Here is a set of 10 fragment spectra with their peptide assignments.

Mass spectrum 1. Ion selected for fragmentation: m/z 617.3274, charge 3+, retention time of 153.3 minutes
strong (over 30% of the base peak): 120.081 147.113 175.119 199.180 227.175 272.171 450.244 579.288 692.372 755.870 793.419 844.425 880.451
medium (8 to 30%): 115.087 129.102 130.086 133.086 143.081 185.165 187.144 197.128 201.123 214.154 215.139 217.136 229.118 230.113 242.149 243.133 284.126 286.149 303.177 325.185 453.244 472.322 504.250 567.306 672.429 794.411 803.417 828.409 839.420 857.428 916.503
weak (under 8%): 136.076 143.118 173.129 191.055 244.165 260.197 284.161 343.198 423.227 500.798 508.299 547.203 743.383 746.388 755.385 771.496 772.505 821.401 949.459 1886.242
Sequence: QLTQIDGTLSTIEFQR
Assignment confidence: confident, 99%
Other possibilities: -
Modifications: none
Share of listed intensity explained: 51%
Protein's organism: Homo sapiens
Annotation:
* 120.081 = Imm-F
* 173.129 = int(LS-CO)
* 175.119 = y1
* 187.144 = int(LT-CO)
* 197.128 = int(LT-H2O)
* 201.123 = int(LS)
* 214.154 = a2
* 215.139 = int(LT)
* 229.118 = int(ID)
* 230.113 = int(TQ)
* 242.149 = b2
* 243.133 = int(IE)
* 286.149 = y2-NH3
* 303.177 = y2
* 325.185 = b3-H2O
* 343.198 = b3
* 450.244 = y3
* 453.244 = b4-H2O
* 579.288 = y4
* 692.372 = y5
* 793.419 = y6
* 839.420 = b8-H2O
* 857.428 = b8
* 880.451 = y7

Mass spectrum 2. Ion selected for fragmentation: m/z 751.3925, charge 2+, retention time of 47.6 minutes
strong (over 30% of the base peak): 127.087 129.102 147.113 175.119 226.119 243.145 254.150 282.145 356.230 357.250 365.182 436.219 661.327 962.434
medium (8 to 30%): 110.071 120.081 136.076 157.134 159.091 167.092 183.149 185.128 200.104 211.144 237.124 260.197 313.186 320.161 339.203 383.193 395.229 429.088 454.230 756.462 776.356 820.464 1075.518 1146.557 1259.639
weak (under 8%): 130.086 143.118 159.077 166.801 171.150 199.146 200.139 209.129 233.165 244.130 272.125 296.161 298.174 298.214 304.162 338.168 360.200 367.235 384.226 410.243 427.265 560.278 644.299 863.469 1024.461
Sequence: [Carbamyl]-AKLAIWDTAGQER
Assignment confidence: confident, 99%
Other possibilities: -
Modifications: carbamylation on the N-terminus
Share of listed intensity explained: 35%
Protein's organism: Homo sapiens
Annotation:
* 159.091 = Imm-W
* 175.119 = y1
* 226.119 = b2-NH3
* 243.145 = b2
* 298.214 = int(LAI)
* 304.162 = y2
* 339.203 = b3-NH3
* 356.230 = b3
* 410.243 = b4-NH3
* 427.265 = b4
* 560.278 = y5
* 644.299 = y6-NH3
* 661.327 = y6
* 776.356 = y7
* 962.434 = y8
* 1075.518 = y9
* 1146.557 = y10
* 1259.639 = y11

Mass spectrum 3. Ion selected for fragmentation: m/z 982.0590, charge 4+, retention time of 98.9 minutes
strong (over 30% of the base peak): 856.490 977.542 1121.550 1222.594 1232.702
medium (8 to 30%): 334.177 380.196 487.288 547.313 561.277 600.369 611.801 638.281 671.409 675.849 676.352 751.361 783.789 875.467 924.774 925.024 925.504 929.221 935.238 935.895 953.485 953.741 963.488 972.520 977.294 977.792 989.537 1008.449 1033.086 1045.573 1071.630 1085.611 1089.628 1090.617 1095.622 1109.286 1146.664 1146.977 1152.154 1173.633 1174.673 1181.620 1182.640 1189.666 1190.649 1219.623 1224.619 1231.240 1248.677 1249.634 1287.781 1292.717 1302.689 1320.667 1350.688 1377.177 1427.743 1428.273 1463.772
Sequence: TKKELASALKSALSGHLETVILGLLKTPAQYDASELK picked at isotope +1
Assignment confidence: probable, 90%
Other possibilities: -
Modifications: none
Share of listed intensity explained: 40%
Annotation:
* 380.196 = int(HLE)
* 487.288 = b4
* 547.313 = y5
* 561.277 = y10²⁺
* 600.369 = b5
* 611.801 = y11²⁺
* 671.409 = b6
* 675.849 = y12²⁺
* 676.352 = y12²⁺+i
* 935.238 = b27³⁺
* 977.294 = parent-H2O⁴⁺
* 977.542 = parent-NH3⁴⁺
* 977.792 = parent-NH3⁴⁺+i
* 1033.086 = b20²⁺
* 1089.628 = b21²⁺
* 1121.550 = y10
* 1174.673 = b23²⁺
* 1189.666 = y34³⁺
* 1222.594 = y11
* 1248.677 = y23²⁺
* 1350.688 = y12
* 1463.772 = y13

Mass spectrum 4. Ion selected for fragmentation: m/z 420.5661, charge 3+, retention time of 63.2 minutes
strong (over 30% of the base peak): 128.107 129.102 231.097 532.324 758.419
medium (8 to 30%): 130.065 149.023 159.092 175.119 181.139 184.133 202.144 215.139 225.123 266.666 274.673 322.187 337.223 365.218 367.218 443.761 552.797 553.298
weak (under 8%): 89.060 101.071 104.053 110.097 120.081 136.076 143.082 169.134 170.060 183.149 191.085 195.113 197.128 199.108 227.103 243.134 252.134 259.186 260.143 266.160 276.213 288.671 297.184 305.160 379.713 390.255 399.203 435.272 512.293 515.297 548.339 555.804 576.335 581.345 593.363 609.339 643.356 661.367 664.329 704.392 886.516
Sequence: [Acetyl]-LSMKPEPLFR
Assignment confidence: confident, 99%
Other possibilities: -
Modifications: acetylation on the N-terminus
Share of listed intensity explained: 45%
Protein's organism: Homo sapiens
Annotation:
* 104.053 = Imm-M
* 120.081 = Imm-F
* 128.107 = a1
* 175.119 = y1
* 199.108 = int(PE-CO)
* 215.139 = a2
* 225.123 = b2-H2O
* 227.103 = int(PE)
* 243.134 = b2
* 260.143 = int(MK)
* 266.666 = y4²⁺
* 305.160 = y2-NH3
* 322.187 = y2
* 379.713 = y6²⁺
* 435.272 = y3
* 443.761 = y7²⁺
* 515.297 = y4-NH3
* 532.324 = y4
* 552.797 = y9²⁺
* 643.356 = y5-H2O
* 661.367 = y5
* 758.419 = y6
* 886.516 = y7

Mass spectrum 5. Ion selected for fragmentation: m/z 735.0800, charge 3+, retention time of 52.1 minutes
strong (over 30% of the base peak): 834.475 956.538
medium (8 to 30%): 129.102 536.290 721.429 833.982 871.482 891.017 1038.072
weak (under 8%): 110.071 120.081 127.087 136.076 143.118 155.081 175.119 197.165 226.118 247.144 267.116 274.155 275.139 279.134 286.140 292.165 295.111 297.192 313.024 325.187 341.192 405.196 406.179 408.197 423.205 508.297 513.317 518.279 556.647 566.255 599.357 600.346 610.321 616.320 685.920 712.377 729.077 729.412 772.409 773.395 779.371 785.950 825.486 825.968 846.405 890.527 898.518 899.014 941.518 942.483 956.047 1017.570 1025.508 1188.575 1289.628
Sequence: KYMLPQ[Deamidated]ASILVTTRPSAIGR
Assignment confidence: probable, 90%
Other possibilities: -
Modifications: deamidation on Q6
Share of listed intensity explained: 64%
Protein's organism: Homo sapiens
Annotation:
* 136.076 = Imm-Y
* 175.119 = y1
* 267.116 = int(YM-CO)
* 274.155 = b2-H2O
* 275.139 = b2-NH3
* 292.165 = b2
* 295.111 = int(YM)
* 341.192 = int(RPS)
* 405.196 = b3-H2O
* 406.179 = b3-NH3
* 408.197 = int(YML)
* 423.205 = b3
* 508.297 = a4
* 518.279 = b4-H2O
* 536.290 = b4
* 600.346 = y6
* 616.320 = b5-NH3
* 721.429 = y14²⁺
* 729.077 = parent-H2O³⁺
* 729.412 = parent-NH3³⁺
* 785.950 = y15²⁺
* 825.968 = y16-NH3²⁺
* 834.475 = y16²⁺
* 891.017 = y17²⁺
* 941.518 = y9-NH3
* 956.538 = y18²⁺
* 1038.072 = y19²⁺

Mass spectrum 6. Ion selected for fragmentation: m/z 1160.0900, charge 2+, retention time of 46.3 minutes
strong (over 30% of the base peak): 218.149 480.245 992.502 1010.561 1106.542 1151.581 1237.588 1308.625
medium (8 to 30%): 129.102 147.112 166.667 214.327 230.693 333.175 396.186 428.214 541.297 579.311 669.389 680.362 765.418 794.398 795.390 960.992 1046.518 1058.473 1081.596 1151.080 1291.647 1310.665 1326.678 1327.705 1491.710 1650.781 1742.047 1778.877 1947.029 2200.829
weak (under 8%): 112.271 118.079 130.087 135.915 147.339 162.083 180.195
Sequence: LIGDAAKNQVAMNPTNTVFDAK picked at isotope +1
Assignment confidence: probable, 90%
Other possibilities: -
Modifications: none
Share of listed intensity explained: 69%
Protein's organism: Homo sapiens
Annotation:
* 129.102 = y1-H2O
* 130.087 = y1-NH3
* 147.112 = y1
* 218.149 = y2
* 333.175 = y3
* 480.245 = y4
* 541.297 = b6
* 579.311 = y5
* 669.389 = b7
* 680.362 = y6
* 765.418 = b8-H2O
* 794.398 = y7
* 992.502 = y9
* 1010.561 = b10
* 1046.518 = y20²⁺
* 1081.596 = b11
* 1106.542 = y10
* 1151.080 = parent-NH3²⁺
* 1151.581 = parent-NH3²⁺+i
* 1237.588 = y11
* 1308.625 = y12
* 1326.678 = b13

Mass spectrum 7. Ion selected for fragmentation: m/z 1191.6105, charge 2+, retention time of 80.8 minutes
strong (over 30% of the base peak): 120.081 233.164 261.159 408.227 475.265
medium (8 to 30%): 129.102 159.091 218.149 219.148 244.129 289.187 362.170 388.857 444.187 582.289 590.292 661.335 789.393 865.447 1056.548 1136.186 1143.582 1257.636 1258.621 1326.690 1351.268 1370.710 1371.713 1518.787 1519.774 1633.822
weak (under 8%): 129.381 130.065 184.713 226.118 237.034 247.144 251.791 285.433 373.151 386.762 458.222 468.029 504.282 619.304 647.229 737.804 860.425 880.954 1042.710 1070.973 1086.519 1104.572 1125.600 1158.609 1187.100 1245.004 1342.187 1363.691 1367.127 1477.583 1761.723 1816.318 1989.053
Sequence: FLFVDKN[Deamidated]FINSPVAQADWAAK
Assignment confidence: confident, 99%
Other possibilities: -
Modifications: deamidation on N7
Share of listed intensity explained: 72%
Protein's organism: Homo sapiens
Annotation:
* 120.081 = Imm-F
* 129.102 = y1-H2O
* 159.091 = Imm-W
* 218.149 = y2
* 219.148 = int(FV-CO)
* 233.164 = a2
* 244.129 = int(DK)
* 247.144 = int(FV)
* 261.159 = b2
* 289.187 = y3
* 362.170 = int(FVD)
* 373.151 = int(ADW)
* 408.227 = b3
* 444.187 = int(ADWA)
* 458.222 = int(VDKN[Deamidated])
* 475.265 = y4
* 504.282 = int(KN[Deamidated]FI)
* 582.289 = int(PVAQAD)
* 590.292 = y5
* 661.335 = y6
* 789.393 = y7
* 860.425 = y8
* 865.447 = b7
* 880.954 = y16²⁺
* 1056.548 = y10
* 1125.600 = b9
* 1143.582 = y11
* 1257.636 = y12
* 1326.690 = b11
* 1370.710 = y13
* 1371.713 = y13+i

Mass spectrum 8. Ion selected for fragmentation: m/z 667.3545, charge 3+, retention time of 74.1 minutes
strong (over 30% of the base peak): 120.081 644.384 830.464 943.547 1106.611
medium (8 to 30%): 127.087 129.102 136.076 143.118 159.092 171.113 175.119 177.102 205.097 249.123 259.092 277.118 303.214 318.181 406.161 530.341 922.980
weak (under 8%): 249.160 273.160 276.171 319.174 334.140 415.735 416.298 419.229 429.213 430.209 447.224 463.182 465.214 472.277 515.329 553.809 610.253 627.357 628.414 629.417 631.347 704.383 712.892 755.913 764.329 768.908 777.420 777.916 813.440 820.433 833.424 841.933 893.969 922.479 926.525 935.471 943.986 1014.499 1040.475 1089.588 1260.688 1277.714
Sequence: LGFEEFK[Carbamyl]YLWNNIKR
Assignment confidence: confident, 99%
Other possibilities: -
Modifications: carbamylation on K7
Share of listed intensity explained: 86%
Protein's organism: Homo sapiens
Annotation:
* 120.081 = Imm-F
* 136.076 = Imm-Y
* 143.118 = a2
* 159.092 = Imm-W
* 171.113 = b2
* 175.119 = y1
* 177.102 = int(GF-CO)
* 205.097 = int(GF)
* 249.123 = int(FE-CO)
* 259.092 = int(EE)
* 277.118 = int(FE)
* 303.214 = y2
* 318.181 = b3
* 319.174 = int(FK[Carbamyl])
* 334.140 = int(GFE)
* 406.161 = int(FEE)
* 415.735 = y6²⁺
* 416.298 = y3
* 419.229 = a4
* 429.213 = b4-H2O
* 447.224 = b4
* 463.182 = int(GFEE)
* 472.277 = y7²⁺
* 530.341 = y4
* 553.809 = y8²⁺
* 627.357 = y5-NH3
* 644.384 = y5
* 704.383 = y10-NH3²⁺
* 712.892 = y10²⁺
* 768.908 = y11-NH3²⁺
* 777.420 = y11²⁺
* 777.916 = y11²⁺+i
* 813.440 = y6-NH3
* 830.464 = y6
* 833.424 = y12-NH3²⁺
* 841.933 = y12²⁺
* 926.525 = y7-NH3
* 935.471 = y14-NH3²⁺
* 943.547 = y7
* 943.986 = y14²⁺
* 1040.475 = b8-NH3
* 1089.588 = y8-NH3
* 1106.611 = y8
* 1260.688 = y9-NH3
* 1277.714 = y9

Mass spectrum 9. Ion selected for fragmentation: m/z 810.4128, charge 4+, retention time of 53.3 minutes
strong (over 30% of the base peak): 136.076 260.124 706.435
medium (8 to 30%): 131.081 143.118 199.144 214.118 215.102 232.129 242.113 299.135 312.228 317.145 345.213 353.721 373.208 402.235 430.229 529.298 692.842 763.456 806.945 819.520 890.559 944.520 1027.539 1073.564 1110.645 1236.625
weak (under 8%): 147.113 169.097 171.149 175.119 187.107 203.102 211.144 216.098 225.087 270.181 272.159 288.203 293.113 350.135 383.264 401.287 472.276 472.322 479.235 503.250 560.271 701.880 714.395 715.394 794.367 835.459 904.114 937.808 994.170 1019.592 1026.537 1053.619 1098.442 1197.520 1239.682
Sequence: [Carbamyl]-TTGIVMDSGDGVTHIVPIYEGYALPHAILR
Assignment confidence: probable, 90%
Other possibilities: -
Modifications: carbamylation on the N-terminus
Share of listed intensity explained: 40%
Protein's organism: Homo sapiens
Annotation:
* 136.076 = Imm-Y
* 175.119 = y1
* 270.181 = int(GIV)
* 272.159 = int(TGI)
* 288.203 = y2
* 350.135 = int(YEG)
* 353.721 = y6²⁺
* 401.287 = y3
* 472.322 = y4
* 503.250 = int(PIYE)
* 560.271 = int(PIYEG)
* 701.880 = y12²⁺
* 706.435 = y6
* 806.945 = y14²⁺
* 819.520 = y7
* 890.559 = y8
* 1053.619 = y9
* 1110.645 = y10
* 1239.682 = y11

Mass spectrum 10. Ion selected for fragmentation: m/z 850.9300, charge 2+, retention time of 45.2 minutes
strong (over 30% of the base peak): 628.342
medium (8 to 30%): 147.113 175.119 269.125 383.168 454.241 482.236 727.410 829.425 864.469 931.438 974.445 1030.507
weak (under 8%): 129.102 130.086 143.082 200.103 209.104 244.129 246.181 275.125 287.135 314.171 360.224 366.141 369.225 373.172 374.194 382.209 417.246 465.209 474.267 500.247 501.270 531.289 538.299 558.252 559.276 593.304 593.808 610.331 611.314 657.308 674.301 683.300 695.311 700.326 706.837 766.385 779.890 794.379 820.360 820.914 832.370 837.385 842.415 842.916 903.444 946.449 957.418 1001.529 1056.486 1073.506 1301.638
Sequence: [Carbamyl]-VGSLDNAHHVPGGGNVK
Assignment confidence: confident, 99%
Other possibilities: -
Modifications: carbamylation on the N-terminus
Share of listed intensity explained: 69%
Protein's organism: Homo sapiens
Annotation:
* 129.102 = y1-H2O
* 130.086 = y1-NH3
* 143.082 = b1
* 147.113 = y1
* 200.103 = b2
* 209.104 = int(AH)
* 246.181 = y2
* 269.125 = b3-H2O
* 275.125 = int(HH)
* 287.135 = b3
* 360.224 = y3
* 373.172 = int(GSLD)
* 374.194 = int(HHV)
* 382.209 = b4-H2O
* 383.168 = int(PGGGN)
* 417.246 = y4
* 474.267 = y5
* 482.236 = int(PGGGNV)
* 501.270 = y10²⁺
* 531.289 = y6
* 593.808 = y12²⁺
* 611.314 = y7-NH3
* 628.342 = y7
* 683.300 = b7-NH3
* 700.326 = b7
* 727.410 = y8
* 779.890 = y16²⁺
* 820.360 = b8-NH3
* 837.385 = b8
* 842.415 = parent-NH3²⁺
* 842.916 = parent-NH3²⁺+i
* 864.469 = y9
* 946.449 = a9
* 957.418 = b9-NH3
* 974.445 = b9
* 1001.529 = y10
* 1056.486 = b10-NH3
* 1073.506 = b10
* 1301.638 = y13

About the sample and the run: Organism of origin: Homo sapiens. Proteins were proteolysed with trypsin. The fragmentation method was HCD.